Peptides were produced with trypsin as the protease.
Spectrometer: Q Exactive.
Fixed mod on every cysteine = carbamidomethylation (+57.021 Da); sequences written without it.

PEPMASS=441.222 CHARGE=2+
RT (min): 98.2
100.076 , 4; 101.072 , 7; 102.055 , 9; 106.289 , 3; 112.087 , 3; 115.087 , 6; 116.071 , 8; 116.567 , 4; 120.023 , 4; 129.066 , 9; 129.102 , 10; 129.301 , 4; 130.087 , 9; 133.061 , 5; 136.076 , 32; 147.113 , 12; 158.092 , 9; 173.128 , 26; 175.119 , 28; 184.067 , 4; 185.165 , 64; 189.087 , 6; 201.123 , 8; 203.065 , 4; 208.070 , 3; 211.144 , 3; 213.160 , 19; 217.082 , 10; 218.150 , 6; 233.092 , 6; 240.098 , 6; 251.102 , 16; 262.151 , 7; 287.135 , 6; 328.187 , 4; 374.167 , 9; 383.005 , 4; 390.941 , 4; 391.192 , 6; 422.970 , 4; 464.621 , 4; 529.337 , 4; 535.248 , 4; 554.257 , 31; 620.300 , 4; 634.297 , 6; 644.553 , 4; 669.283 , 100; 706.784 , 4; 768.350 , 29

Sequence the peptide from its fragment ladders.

For the precursor at m/z 441.222 in charge state 2+, the neutral mass is 880.429 Da.

The y-ion series, read from the C-terminus, with a start of 19.018 (water plus a proton):
y1 175.119: +156.101 = R
y3 391.192: +216.073 = a gap consistent with D + T, or E + S
y4 554.257: +163.065 = Y
y5 669.283: +115.026 = D
y6 768.350: +99.067 = V
Intact peptide (MH+) less the final y ion: 113.09 = L/I

b ladder, starting at 1.007 for a proton, read from the N-terminus:
b2 213.160: +212.153 = a gap consistent with L/I + V
b3 328.187: +115.027 = D

Result: LVDY[gap 216.073]R, incomplete where a mass is shown. I and L are not distinguished.

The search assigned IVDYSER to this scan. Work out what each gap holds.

SE accounts for the 216.073 gap (calc. 216.075).
Calculated mass 880.429 Da; observed 880.429 Da.

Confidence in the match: firm, 98%
Assigned peaks:
mz,ion
175.119,y1
391.192,y3
554.257,y4
669.283,y5
768.350,y6
213.160,b2
328.187,b3
158.092,y1-NH3
287.135,y2-NH3
374.167,y3-NH3
185.165,a2
189.087,SE-CO internal
217.082,SE internal
233.092,YS-H2O internal
251.102,YS internal
102.055,immonium E
112.087,immonium R-NH3
136.076,immonium Y